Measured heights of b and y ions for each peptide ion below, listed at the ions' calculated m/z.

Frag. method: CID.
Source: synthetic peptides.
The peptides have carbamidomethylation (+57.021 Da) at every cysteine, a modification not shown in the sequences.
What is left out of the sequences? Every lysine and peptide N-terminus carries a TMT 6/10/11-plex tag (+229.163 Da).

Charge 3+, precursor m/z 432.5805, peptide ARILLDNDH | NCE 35
156.077 9 y1
229.158 2 b2++
342.242 2 b4++
385.147 5 y3
398.784 1 b5++
420.217 3 y7++
456.297 29 b6++
457.308 3 b2
500.174 2 y4
513.319 4 b7++
570.832 100 b8++
613.258 2 y5

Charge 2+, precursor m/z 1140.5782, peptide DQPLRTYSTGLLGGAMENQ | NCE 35
345.197 17 b1
473.256 8 b2
521.202 3 y4
570.308 3 b3
649.261 3 y6
674.857 4 b10++
683.393 5 b4
706.282 6 y7
731.399 11 b11++
787.941 15 b12++
799.386 2 y15++
816.451 8 b13++
819.367 7 y8
839.494 6 b5
844.962 22 b14++
855.928 1 y16++
880.481 40 b15++
904.454 1 y17++
932.451 5 y9
940.541 4 b6
946.001 28 b16++
968.483 3 y18++
989.472 5 y10
1010.522 72 b17++
1067.544 100 b18++
1090.520 5 y11
1103.605 22 b7
1177.552 5 y12
1190.637 6 b8
1291.684 7 b9
1340.615 1 y13
1348.706 6 b10
1441.663 9 y14
1461.790 17 b11
1574.874 28 b12
1597.764 4 y15
1631.895 6 b13
1688.917 4 b14
1759.954 6 b15
1807.901 7 y17
1890.995 3 b16
1935.959 11 y18

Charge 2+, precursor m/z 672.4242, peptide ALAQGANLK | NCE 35
301.207 47 b1
366.234 1 y5++
376.276 88 y1
414.291 67 b2
430.264 5 y6++
465.782 1 y7++
485.328 55 b3
489.360 34 y2
522.324 5 y8++
603.403 42 y3
613.387 82 b4
674.440 1 y4
731.461 88 y5
741.446 26 b6
855.489 33 b7
859.520 46 y6
930.557 100 y7
968.573 37 b8
1043.641 47 y8

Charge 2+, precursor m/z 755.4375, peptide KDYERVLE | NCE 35
404.714 10 y6++
497.784 4 b4++
516.314 8 y4
575.835 11 b5++
587.428 12 b1
625.369 11 b6++
645.357 1 y5
681.911 26 b7++
702.455 100 b2
808.420 96 y6
865.518 1 b3
923.447 5 y7
994.561 7 b4

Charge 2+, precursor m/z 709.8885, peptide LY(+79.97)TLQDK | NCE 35
343.254 9 b1
376.276 95 y1
491.303 15 y2
586.284 10 b2
619.361 13 y3
687.332 21 b3
732.445 9 y4
800.416 10 b4
833.493 12 y5
928.474 19 b5
1043.501 100 b6
1076.523 13 y6

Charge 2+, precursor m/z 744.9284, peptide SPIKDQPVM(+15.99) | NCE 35
265.122 5 y2
317.202 8 b1
362.174 10 y3
442.802 4 b4++
490.233 12 y4
500.316 80 b5++
527.339 3 b3
564.345 34 b6++
586.831 6 y8++
605.260 1 y5
612.871 16 b7++
662.405 100 b8++
884.597 4 b4
962.518 2 y6
999.624 66 b5
1127.682 25 b6
1172.655 15 y8
1323.804 1 b8

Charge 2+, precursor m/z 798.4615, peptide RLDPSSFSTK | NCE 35
376.276 4 y1
386.271 6 b1
477.323 3 y2
499.355 3 b2
516.787 5 b7++
564.355 4 y3
614.382 100 b3
711.435 5 b4
798.456 1 y5
885.499 1 b6
982.541 100 y7
1032.568 1 b7
1097.568 3 y8
1210.652 3 y9
1220.647 2 b9

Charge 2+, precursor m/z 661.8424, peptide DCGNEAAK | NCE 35
345.197 56 b1
376.276 57 y1
381.221 1 y5++
447.313 51 y2
489.747 6 y7++
505.228 23 b2
518.350 100 y3
562.249 15 b3
647.393 29 y4
676.292 32 b4
761.435 16 y5
805.335 90 b5
818.457 35 y6
876.372 56 b6
947.409 55 b7
978.488 78 y7

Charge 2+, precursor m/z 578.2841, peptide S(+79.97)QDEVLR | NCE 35
175.119 32 y1
258.661 1 y4++
288.203 24 y2
316.174 5 y5++
380.203 5 y6++
387.271 41 y3
397.169 42 b1
516.314 100 y4
525.227 32 b2
631.341 20 y5
640.254 67 b3
759.400 35 y6
769.297 27 b4
868.365 26 b5
981.449 32 b6

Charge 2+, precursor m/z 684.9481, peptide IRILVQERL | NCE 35
288.203 12 y2
343.254 4 b1
476.829 4 b6++
499.355 4 b2
541.350 12 b7++
612.439 4 b3
619.401 100 b8++
757.457 4 y6
824.592 4 b5
870.541 8 y7
952.651 4 b6
1081.693 23 b7

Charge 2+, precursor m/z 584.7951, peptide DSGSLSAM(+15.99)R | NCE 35
175.119 8 y1
322.154 2 y2
345.197 100 b1
393.191 3 y3
432.229 18 b2
480.223 8 y4
489.251 13 b3
593.308 5 y5
680.340 3 y6
689.367 52 b5
737.361 13 y7
776.399 53 b6
824.393 60 y8
847.436 76 b7
994.471 31 b8

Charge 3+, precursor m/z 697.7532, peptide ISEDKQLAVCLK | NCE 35
245.184 1 y2++
325.199 1 y3++
343.254 17 b1
374.733 2 y4++
376.276 40 y1
430.286 11 b2
466.794 3 y6++
489.360 25 y2
516.310 12 b5++
530.823 5 y7++
559.329 10 b3
580.340 27 b6++
636.882 59 b7++
649.390 41 y3
672.400 86 b8++
674.356 71 b4
709.452 100 y8++
721.935 45 b9++
748.459 40 y4
766.965 18 y9++
801.950 16 b10++
819.496 38 y5
831.487 6 y10++
858.492 16 b11++
875.003 43 y11++
932.580 17 y6
1031.614 2 b5
1060.639 5 y7
1343.793 2 b8
1442.862 2 b9

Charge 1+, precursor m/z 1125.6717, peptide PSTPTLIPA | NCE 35
414.255 2 b2
515.303 4 b3
712.424 2 y7
713.403 3 b5
826.487 28 b6
939.571 100 b7
1036.624 9 b8

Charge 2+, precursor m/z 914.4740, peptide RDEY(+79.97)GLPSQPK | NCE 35
376.276 11 y1
386.271 16 b1
473.328 91 y2
501.298 52 b2
522.242 1 b6++
570.768 2 b7++
601.387 6 y3
630.341 8 b3
688.419 4 y4
785.472 100 y5
873.371 10 b4
898.556 5 y6
930.392 4 b5
955.577 6 y7
1043.476 79 b6
1140.529 3 b7
1198.607 14 y8
1227.561 3 b8
1327.650 12 y9
1355.619 43 b9
1442.677 13 y10
1452.672 2 b10